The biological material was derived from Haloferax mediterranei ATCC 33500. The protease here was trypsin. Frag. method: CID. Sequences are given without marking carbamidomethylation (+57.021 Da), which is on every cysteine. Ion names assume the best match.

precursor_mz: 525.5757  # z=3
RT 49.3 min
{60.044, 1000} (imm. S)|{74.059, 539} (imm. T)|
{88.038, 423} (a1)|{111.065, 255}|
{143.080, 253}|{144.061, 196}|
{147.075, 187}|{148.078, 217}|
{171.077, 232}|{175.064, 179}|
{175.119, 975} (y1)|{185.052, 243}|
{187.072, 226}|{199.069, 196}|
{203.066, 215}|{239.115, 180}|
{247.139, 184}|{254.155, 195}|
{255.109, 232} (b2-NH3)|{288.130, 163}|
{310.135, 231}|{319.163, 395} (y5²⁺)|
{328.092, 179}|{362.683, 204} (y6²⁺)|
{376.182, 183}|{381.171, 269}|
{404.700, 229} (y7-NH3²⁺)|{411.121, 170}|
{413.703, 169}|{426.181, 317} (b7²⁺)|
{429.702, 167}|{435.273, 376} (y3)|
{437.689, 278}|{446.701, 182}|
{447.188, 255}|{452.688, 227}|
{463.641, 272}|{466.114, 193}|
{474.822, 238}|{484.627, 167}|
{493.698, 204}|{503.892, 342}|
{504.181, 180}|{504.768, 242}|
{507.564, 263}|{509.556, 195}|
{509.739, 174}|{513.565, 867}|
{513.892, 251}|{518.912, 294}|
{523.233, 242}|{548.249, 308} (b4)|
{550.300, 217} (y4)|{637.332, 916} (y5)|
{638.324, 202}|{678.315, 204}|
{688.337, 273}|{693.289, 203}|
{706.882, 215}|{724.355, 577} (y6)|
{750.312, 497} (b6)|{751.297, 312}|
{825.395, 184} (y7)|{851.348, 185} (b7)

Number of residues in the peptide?
13 residues.

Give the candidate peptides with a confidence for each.
  DRFESDTSSDFLR - 0.99

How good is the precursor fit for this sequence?
The theoretical m/z is 525.5742, which gives an error of +2.8 ppm.

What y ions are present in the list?
y1, y3, y4, y5, y6 and y7.

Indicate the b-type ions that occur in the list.
b4, b6 and b7.

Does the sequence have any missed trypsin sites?
1 missed, following R2.